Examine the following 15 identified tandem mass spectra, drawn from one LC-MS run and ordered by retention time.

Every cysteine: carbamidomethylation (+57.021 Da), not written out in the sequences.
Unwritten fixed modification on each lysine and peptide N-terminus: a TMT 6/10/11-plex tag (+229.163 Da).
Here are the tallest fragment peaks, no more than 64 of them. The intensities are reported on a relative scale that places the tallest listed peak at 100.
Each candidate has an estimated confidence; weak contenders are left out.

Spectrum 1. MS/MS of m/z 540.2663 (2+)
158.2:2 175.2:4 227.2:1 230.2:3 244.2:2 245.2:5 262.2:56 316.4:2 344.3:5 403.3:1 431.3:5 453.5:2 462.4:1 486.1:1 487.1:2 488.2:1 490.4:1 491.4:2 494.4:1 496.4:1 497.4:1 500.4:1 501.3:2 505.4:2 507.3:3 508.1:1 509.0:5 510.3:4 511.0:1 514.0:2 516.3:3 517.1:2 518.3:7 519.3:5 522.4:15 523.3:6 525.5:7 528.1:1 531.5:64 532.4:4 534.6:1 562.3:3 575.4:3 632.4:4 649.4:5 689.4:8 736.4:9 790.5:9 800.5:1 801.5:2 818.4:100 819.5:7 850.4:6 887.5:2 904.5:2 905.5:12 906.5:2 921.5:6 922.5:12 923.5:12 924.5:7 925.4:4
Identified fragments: {"175.2": "y1 +R", "262.2": "y2 +S", "505.4": "y5 +GGE", "562.3": "y6 +G", "649.4": "y7 +S", "736.4": "y8 +S", "344.3": "b1 +N", "431.3": "b2 +S", "518.3": "b3 +S", "575.4": "b4 +G", "632.4": "b5 +G", "689.4": "b6 +G", "818.4": "b7 +E", "905.5": "b8 +S", "245.2": "y2-NH3", "801.5": "b7-NH3", "790.5": "a7", "531.5": "parent-H2O^2", "819.5": "b7+i", "906.5": "b8+i"}
Candidates:
* NSSGGGESR [0.99]
Protein match: RNA-binding protein 15 (RBM15, Q96T37)
Protein positions: 133-141
Taxon: Homo sapiens
Stretches of unproven order: none

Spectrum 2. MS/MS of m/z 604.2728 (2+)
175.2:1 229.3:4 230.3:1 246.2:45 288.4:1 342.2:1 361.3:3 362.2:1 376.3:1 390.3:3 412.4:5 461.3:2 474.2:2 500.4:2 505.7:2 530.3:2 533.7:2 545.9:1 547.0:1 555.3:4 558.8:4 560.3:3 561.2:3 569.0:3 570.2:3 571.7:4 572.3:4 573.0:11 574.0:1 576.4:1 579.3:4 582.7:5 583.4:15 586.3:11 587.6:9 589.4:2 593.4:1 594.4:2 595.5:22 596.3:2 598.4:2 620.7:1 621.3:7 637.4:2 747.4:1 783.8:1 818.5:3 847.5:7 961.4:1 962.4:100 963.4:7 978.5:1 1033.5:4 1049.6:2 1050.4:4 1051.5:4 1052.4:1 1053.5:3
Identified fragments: {"175.2": "y1 +R", "246.2": "y2 +A", "361.3": "y3 +D", "818.5": "y7", "390.3": "b1 +C", "461.3": "b2 +A", "621.3": "b3 +C", "847.5": "b5 +PE", "962.4": "b6 +D", "1033.5": "b7 +A", "229.3": "y2-NH3", "595.5": "parent-H2O^2", "963.4": "b6+i"}
Candidates:
* CACPEDAR [0.99]
Protein match: F-box/LRR-repeat protein 8 (FBXL8, Q96CD0)
Protein positions: 226-233
Taxon: Homo sapiens
Stretches of unproven order: P4-E5

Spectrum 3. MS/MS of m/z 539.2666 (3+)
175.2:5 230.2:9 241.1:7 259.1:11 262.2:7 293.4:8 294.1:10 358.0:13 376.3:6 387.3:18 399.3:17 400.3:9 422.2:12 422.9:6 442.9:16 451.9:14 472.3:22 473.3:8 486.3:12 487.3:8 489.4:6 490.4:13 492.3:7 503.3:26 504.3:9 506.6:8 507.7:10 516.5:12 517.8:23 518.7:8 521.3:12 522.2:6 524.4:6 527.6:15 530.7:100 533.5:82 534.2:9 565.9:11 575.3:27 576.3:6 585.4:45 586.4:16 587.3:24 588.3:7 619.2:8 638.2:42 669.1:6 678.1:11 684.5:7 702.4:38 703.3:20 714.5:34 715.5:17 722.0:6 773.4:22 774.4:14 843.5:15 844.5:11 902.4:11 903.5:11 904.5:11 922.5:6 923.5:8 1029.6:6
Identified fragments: {"175.2": "y1 +R", "262.2": "y2 +S", "399.3": "y3 +H", "486.3": "y4 +S", "587.3": "y5 +T", "702.4": "y6 +D", "773.4": "y7 +A", "902.4": "y8 +E", "451.9": "y8^2", "516.5": "y9^2 +E", "472.3": "b3 +GQG", "585.4": "b4 +L", "714.5": "b5 +E", "843.5": "b6 +E", "422.2": "b6^2", "1029.6": "b8 +AD", "565.9": "b9^2 +T", "678.1": "b11^2 +SH", "442.9": "y8-H2O^2", "387.3": "a2 or y7^2", "533.5": "parent-H2O^3", "473.3": "b3+i", "586.4": "b4+i", "588.3": "y5+i", "703.3": "y6+i", "715.5": "b5+i", "774.4": "y7+i"}
Candidates:
* GQGLEEADTSHSR [0.99]
Protein match: Nesprin-4 (SYNE4, Q8N205)
Protein positions: 285-297
Taxon: Homo sapiens
Stretches of unproven order: G1-G3

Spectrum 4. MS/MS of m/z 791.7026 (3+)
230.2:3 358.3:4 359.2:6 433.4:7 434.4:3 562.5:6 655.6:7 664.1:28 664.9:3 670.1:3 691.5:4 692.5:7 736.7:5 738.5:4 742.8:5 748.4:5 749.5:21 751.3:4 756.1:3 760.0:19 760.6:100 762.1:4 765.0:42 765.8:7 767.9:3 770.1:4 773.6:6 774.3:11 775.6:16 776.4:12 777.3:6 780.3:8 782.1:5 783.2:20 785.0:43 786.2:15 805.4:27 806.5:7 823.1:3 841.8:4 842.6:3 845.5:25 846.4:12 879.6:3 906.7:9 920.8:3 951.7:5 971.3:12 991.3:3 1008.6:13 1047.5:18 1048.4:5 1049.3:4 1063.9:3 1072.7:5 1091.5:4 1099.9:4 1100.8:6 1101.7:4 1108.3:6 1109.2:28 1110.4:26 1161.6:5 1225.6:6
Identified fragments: {"433.4": "y2 +GK", "562.5": "y3 +E", "691.5": "y4 +E", "805.4": "y5 +N", "664.1": "y9^2", "765.0": "y11^2 +SD", "879.6": "y13^2 +ND", "951.7": "y15^2 +GS", "1008.6": "y16^2 +N", "845.5": "b6", "1047.5": "b8 +SD", "785.0": "b12^2", "906.7": "b14^2 +NE", "971.3": "b15^2 +E", "806.5": "y5+i", "846.4": "b6+i", "1048.4": "b8+i"}
Candidates:
* QNGSNDSDRYSDNEEGK [0.99]
Protein match: Lamina-associated polypeptide 2, isoform alpha (TMPO, P42166)
Protein positions: 174-190
Taxon: Homo sapiens
Stretches of unproven order: G3-S4, N5-D6, S7-D8, R9-D12, G16-K17

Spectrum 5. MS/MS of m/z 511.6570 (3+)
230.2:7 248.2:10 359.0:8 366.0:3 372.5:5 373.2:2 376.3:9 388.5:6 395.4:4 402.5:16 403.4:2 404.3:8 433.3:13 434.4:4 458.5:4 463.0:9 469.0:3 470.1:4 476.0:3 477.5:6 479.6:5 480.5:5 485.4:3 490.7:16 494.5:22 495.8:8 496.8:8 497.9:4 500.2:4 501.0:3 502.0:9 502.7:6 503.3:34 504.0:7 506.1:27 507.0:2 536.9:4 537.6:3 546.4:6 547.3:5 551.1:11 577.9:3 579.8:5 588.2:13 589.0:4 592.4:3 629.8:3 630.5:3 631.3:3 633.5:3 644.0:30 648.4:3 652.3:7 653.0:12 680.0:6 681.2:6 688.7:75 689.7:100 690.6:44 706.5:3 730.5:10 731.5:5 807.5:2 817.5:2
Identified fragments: {"376.3": "y1 +K", "433.3": "y2 +G", "546.4": "y3 +L", "633.5": "y4 +S", "730.5": "y5 +P", "817.5": "y6 +S", "588.2": "y7^2 +K", "402.5": "b3^2 +EKS", "494.5": "b5^2 +PS", "551.1": "b6^2 +L", "688.7": "a2", "506.1": "parent-H2O^3", "434.4": "y2+i", "731.5": "y5+i"}
Candidates:
* EKSPSLGK [0.99]
Protein match: Ribosomal L1 domain-containing protein 1 (RSL1D1, O76021)
Protein positions: 441-448
Taxon: Homo sapiens
Stretches of unproven order: none

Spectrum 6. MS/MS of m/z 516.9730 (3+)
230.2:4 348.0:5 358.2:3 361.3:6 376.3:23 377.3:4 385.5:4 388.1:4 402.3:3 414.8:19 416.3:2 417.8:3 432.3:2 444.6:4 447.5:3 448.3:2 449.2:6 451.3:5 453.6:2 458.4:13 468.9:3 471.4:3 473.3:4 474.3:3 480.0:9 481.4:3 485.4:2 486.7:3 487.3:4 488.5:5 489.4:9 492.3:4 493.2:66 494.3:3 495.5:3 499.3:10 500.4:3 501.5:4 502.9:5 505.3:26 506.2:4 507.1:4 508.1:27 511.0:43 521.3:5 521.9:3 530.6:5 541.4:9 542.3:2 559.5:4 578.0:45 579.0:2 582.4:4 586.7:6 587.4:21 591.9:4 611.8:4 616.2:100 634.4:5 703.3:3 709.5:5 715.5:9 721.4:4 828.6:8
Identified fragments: {"376.3": "y1 +K", "505.3": "y2 +E", "634.4": "y3 +E", "721.4": "y4 +S", "361.3": "y4^2", "417.8": "y5^2 +L", "471.4": "b2 +QL", "715.5": "b4 +ML", "828.6": "b5 +L", "414.8": "b5^2", "458.4": "b6^2 +S", "487.3": "y2-H2O", "587.4": "b8^2 or y8-H2O^2", "511.0": "parent-H2O^3", "377.3": "y1+i", "506.2": "y2+i"}
Candidates:
* QLMLLSEEK [0.99]
Protein match: Protein Hook homolog 2 (HOOK2, Q96ED9)
Protein positions: 200-208
Taxon: Homo sapiens
Stretches of unproven order: Q1-L2, M3-L4

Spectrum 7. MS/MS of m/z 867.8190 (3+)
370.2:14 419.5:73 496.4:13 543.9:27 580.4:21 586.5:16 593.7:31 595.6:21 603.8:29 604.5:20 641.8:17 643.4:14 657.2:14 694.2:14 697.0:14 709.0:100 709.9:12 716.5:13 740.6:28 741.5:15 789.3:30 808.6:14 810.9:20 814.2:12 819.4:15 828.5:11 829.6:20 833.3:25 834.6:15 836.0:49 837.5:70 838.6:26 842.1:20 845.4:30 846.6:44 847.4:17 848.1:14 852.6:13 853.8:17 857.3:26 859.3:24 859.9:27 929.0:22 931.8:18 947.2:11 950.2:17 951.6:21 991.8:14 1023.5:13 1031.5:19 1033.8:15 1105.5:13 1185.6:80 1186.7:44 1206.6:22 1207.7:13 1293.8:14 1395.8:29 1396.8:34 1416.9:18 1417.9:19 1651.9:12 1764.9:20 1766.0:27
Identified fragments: {"586.5": "y3 +PLK", "837.5": "y6 +PPG", "419.5": "y6^2", "951.6": "y7 +N", "1206.6": "y10 +PSA", "603.8": "y10^2", "1416.9": "y12 +PL", "709.0": "y12^2", "1185.6": "b9", "593.7": "b9^2", "641.8": "b10^2 +P", "1395.8": "b11 +L", "1764.9": "b15", "643.4": "y4 or b4", "740.6": "y5 or b5", "931.8": "y16^2 or b16^2", "838.6": "y6+i", "1186.7": "b9+i", "1207.7": "y10+i", "1417.9": "y12+i", "1766.0": "b15+i"}
Candidates:
* SPQTPSQMVPLPSANPPGPLK [0.90]
Protein match: B-cell CLL/lymphoma 9-like protein (BCL9L, Q86UU0)
Protein positions: 954-974
Taxon: Homo sapiens
Stretches of unproven order: S1-V9, P12-A14, P16-G18, P19-K21

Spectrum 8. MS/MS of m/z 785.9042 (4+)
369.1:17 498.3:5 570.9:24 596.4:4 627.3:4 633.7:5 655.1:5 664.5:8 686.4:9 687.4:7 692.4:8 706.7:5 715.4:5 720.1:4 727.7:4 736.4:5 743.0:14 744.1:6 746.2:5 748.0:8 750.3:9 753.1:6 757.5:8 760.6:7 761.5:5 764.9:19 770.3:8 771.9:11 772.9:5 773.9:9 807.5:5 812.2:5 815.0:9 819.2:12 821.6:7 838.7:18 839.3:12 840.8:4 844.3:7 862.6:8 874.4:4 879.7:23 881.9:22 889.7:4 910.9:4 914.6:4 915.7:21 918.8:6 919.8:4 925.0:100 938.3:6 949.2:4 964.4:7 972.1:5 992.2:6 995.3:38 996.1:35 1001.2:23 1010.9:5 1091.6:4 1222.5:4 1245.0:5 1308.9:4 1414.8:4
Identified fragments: {"369.1": "y3 +PPR", "498.3": "y4 +E", "627.3": "y5 +E", "570.9": "y9^2", "692.4": "y11^2 +NE", "821.6": "y13^2 +EE", "743.0": "y16^3 +VKE", "819.2": "y18^3 +VE", "686.4": "b4", "914.6": "b6 +VE", "750.3": "b9^2 +VKE", "815.0": "b10^2 +E", "879.7": "b11^2 +E", "1001.2": "b13^2 +NE", "881.9": "b18^3", "925.0": "b19^3 +E", "748.0": "y12-H2O^2"}
Candidates:
* VEVEVEVKEEENEIREDEEPPR [0.99]
Protein match: E3 ubiquitin-protein ligase ZFP91 (ZFP91, Q96JP5)
Protein positions: 264-285
Taxon: Homo sapiens
Stretches of unproven order: V1-E4, V5-E6, V7-E9, N12-E13, I14-D17, P20-R22

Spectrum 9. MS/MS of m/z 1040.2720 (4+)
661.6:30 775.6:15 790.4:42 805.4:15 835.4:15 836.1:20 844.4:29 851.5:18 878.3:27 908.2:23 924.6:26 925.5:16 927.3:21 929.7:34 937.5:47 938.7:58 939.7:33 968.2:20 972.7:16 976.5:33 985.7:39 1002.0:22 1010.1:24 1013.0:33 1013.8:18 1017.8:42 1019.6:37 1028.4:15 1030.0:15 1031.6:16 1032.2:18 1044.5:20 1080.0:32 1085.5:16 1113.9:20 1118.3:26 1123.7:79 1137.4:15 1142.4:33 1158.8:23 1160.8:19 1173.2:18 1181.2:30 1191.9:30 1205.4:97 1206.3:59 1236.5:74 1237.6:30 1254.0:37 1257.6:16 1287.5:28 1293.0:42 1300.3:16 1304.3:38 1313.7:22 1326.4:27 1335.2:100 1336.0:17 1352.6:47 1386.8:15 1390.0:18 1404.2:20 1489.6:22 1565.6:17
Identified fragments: {"661.6": "y4", "790.4": "y5 +E", "1019.6": "y7 +ND", "1205.4": "y8 +W", "1352.6": "y9 +F", "1489.6": "y10 +H", "844.4": "y12^2 +PT", "1142.4": "y17^2", "1191.9": "y27^3", "1254.0": "y28^3 +W", "1158.8": "b9", "1257.6": "b10 +V", "938.7": "b13^2 +CTK", "1236.5": "b18^2", "1335.2": "b20^2 +PT", "1326.4": "b20-H2O^2", "1206.3": "y8+i"}
Candidates:
* AVWGESGELVCTKPIPCQPTHFWNDENGNK [0.90]
Protein match: Acetoacetyl-CoA synthetase (AACS, Q86V21)
Protein positions: 477-506
Taxon: Homo sapiens
Stretches of unproven order: A1-V2, G4-L9, C11-K13, P14-Q18, P19-T20, N24-D25, N27-K30

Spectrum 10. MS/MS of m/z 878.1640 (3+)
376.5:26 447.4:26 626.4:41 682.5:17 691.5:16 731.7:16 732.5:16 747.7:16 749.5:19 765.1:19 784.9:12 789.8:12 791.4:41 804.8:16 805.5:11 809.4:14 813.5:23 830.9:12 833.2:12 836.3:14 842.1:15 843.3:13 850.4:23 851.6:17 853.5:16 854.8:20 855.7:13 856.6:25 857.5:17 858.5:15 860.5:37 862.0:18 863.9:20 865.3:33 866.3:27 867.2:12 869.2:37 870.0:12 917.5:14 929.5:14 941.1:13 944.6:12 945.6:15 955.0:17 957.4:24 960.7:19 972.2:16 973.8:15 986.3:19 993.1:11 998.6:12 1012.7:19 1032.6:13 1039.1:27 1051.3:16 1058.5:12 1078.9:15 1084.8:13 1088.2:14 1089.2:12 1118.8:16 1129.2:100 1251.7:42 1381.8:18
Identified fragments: {"376.5": "y1 +K", "447.4": "y2 +A", "749.5": "y5 +SSQ", "1381.8": "y10", "691.5": "y10^2", "1251.7": "b9", "626.4": "b9^2", "986.3": "b15^2", "1129.2": "b18^2 +SQA", "732.5": "y5-NH3", "860.5": "y6-NH3", "1084.8": "b17-H2O^2", "682.5": "b4 or y10-H2O^2"}
Candidates:
* QPQVLSQQLPFIFQSSQAK [0.90]
Protein match: Bromodomain adjacent to zinc finger domain protein 2B (BAZ2B, Q9UIF8)
Protein positions: 346-364
Taxon: Homo sapiens
Stretches of unproven order: Q1-L9, P10-Q14, S16-Q17

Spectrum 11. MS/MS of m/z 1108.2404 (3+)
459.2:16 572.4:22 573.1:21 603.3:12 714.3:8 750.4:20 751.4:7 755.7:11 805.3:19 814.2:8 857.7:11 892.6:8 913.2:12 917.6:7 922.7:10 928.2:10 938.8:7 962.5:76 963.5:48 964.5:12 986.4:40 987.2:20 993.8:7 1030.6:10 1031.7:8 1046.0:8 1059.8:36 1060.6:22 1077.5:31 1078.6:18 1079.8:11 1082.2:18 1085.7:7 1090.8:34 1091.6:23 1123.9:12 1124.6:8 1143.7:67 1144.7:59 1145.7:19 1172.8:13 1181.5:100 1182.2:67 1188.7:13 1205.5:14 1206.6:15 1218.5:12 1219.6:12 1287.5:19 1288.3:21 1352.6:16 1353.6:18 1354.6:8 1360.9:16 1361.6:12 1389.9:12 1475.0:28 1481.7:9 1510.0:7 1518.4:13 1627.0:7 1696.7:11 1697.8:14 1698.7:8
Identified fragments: {"603.3": "y7", "750.4": "y8 +F", "962.5": "y10 +PD", "1077.5": "y11 +D", "1205.5": "y12 +Q", "1352.6": "y13 +F", "805.3": "y15^2 +EQ", "1696.7": "y16 +S", "1090.8": "y20^2", "917.6": "b5", "459.2": "b5^2", "1030.6": "b6 +L", "1143.7": "b7 +I", "572.4": "b7^2", "714.3": "b9^2 +PW", "1627.0": "b11 +TV", "814.2": "b11^2", "857.7": "b12^2 +S", "986.4": "b14^2 +EQ", "1059.8": "b15^2 +F", "1123.9": "b16^2 +Q", "1181.5": "b17^2 +D", "1287.5": "b19^2 +PD", "1360.9": "b20^2 +F", "1510.0": "b10-H2O", "913.2": "b13-H2O^2", "751.4": "y8+i", "963.5": "y10+i", "1031.7": "b6+i", "1078.6": "y11+i", "1144.7": "b7+i"}
Candidates:
* KASGDLIPWTVSEQFQDPDFGGLSGGR [0.90]
Protein match: RNA cytidine acetyltransferase (NAT10, Q9H0A0)
Protein positions: 599-625
Taxon: Homo sapiens
Stretches of unproven order: K1-D5, P8-W9, T10-V11, E13-Q14, P18-D19, G21-R27

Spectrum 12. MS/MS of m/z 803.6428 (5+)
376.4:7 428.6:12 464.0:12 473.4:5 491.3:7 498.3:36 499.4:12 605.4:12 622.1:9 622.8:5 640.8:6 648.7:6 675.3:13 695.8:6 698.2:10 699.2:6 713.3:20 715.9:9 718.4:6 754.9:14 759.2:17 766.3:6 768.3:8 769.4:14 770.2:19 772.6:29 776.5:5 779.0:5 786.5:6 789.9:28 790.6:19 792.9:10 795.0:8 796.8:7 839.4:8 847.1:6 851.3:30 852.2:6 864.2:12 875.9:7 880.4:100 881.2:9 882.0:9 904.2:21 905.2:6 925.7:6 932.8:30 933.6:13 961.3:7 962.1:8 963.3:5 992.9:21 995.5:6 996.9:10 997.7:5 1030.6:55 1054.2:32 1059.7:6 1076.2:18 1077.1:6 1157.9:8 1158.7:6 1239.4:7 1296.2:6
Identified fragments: {"498.3": "y4", "428.6": "y5^2 +K", "464.0": "y6^2 +A", "713.3": "y10^2", "769.4": "y11^2 +L", "851.3": "y12^2 +Y", "932.8": "y13^2 +Y", "904.2": "b14^2", "1076.2": "b17^2 +DTQ", "1157.9": "b18^2 +Y", "499.4": "y4+i"}
Candidates:
* SEDPLFVLEHSLPIDTQYYLEQQLAKPLLR [0.90]
Protein match: DNA polymerase delta catalytic subunit (POLD1, P28340)
Protein positions: 939-968
Taxon: Homo sapiens
Stretches of unproven order: S1-I14, D15-Q17, E21-L24, P27-R30

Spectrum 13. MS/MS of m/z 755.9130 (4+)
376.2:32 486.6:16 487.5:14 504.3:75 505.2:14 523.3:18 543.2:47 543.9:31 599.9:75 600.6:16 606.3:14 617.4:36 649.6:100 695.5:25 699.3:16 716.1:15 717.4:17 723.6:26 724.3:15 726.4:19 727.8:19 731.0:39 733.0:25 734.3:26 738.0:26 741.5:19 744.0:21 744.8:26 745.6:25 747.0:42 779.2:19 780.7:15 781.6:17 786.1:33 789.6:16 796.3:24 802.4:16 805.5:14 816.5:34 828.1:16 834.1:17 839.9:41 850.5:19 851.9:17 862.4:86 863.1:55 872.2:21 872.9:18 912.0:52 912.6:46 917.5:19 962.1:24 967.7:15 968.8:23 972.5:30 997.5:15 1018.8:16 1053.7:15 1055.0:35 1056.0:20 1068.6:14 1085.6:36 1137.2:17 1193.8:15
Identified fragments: {"376.2": "y1 +K", "504.3": "y2 +Q", "617.4": "y3 +L", "695.5": "y11^2", "724.3": "y12^2 +G", "862.4": "y14^2 +YN", "912.0": "y15^2 +V", "968.8": "y16^2 +I", "1053.7": "y18^2 +GL", "972.5": "b7", "1085.6": "b8 +L", "851.9": "b14^2", "917.5": "b15^2 +M", "1068.6": "b8-NH3", "779.2": "b12-H2O^2", "1193.8": "b21-H2O^2", "816.5": "b5 or b13^2", "505.2": "y2+i"}
Candidates:
* DVEENVGLIVYNGAMVDVGSLLQK [0.99]
Protein match: Cell division cycle and apoptosis regulator protein 1 (CCAR1, Q8IX12)
Protein positions: 1017-1040
Taxon: Homo sapiens
Stretches of unproven order: D1-V6, Y11-N12, V16-L21

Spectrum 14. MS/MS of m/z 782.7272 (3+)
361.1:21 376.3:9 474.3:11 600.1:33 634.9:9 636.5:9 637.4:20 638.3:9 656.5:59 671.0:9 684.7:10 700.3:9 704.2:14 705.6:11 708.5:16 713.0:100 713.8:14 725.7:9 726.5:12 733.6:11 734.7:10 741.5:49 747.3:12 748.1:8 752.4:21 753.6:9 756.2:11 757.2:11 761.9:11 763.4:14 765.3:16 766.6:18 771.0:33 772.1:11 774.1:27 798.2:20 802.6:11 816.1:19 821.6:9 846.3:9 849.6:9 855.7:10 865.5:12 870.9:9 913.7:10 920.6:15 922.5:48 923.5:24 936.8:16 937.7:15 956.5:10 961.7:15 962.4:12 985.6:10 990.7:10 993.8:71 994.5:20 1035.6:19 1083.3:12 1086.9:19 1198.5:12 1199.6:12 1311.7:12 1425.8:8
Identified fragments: {"361.1": "y2 +WR", "474.3": "y3 +L", "637.4": "y4 +Y", "752.4": "y5 +D", "865.5": "y6 +L", "922.5": "y7 +G", "1035.6": "y8 +I", "726.5": "b4", "956.5": "b6 +DD", "1198.5": "b8 +LE", "600.1": "b8^2", "1311.7": "b9 +L", "656.5": "b9^2", "713.0": "b10^2 +I", "741.5": "b11^2 +G", "798.2": "b12^2 +L", "855.7": "b13^2 +D", "993.8": "b15^2 +YL", "638.3": "y4+i", "923.5": "y7+i", "1199.6": "b8+i"}
Candidates:
* AYMMDDLELIGLDYLWR [0.99]
Protein match: Ubiquitin carboxyl-terminal hydrolase 9X (USP9X, Q93008)
Protein positions: 760-776
Taxon: Homo sapiens
Stretches of unproven order: A1-M4, L7-E8, W16-R17

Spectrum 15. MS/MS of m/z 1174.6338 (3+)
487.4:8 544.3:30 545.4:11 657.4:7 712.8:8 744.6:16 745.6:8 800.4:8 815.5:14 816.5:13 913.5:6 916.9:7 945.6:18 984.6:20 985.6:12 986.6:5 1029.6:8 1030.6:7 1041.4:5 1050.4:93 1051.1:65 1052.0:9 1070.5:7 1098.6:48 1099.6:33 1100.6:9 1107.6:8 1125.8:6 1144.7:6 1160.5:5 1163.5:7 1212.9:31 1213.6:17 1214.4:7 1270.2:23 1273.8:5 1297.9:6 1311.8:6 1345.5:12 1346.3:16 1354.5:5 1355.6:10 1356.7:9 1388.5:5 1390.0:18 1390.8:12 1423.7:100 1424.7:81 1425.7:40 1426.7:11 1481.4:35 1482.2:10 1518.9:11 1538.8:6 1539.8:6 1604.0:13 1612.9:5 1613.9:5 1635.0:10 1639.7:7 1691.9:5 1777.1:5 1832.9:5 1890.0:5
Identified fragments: {"487.4": "y5", "544.3": "y6 +G", "657.4": "y7 +I", "744.6": "y8 +S", "815.5": "y9 +A", "1029.6": "y11 +TL", "1160.5": "y12 +M", "1273.8": "y13 +L", "1050.4": "y21^2", "1212.9": "y24^2 +PDI", "800.4": "b5", "913.5": "b6 +L", "984.6": "b7 +A", "1098.6": "b8 +N", "1423.7": "b11 +PDI", "1297.9": "b22^2", "1354.5": "b23^2 +L", "1390.0": "b24^2 +A", "545.4": "y6+i", "745.6": "y8+i", "985.6": "b7+i", "1099.6": "b8+i", "1424.7": "b11+i"}
Candidates:
* IEEAQLANPDIPLGPAENFLMTLASIGGLAAR [0.90]
Protein match: FH1/FH2 domain-containing protein 1 (FHOD1, Q9Y613)
Protein positions: 749-780
Taxon: Homo sapiens
Stretches of unproven order: I1-Q5, P9-I11, P12-F19, G28-R32

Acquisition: Organism of origin: Homo sapiens. Digestion enzyme: trypsin. The measurements used Orbitrap Fusion Lumos as the mass spectrometer and CID for fragmentation. MS2 resolution: low (0.5 m/z tolerance).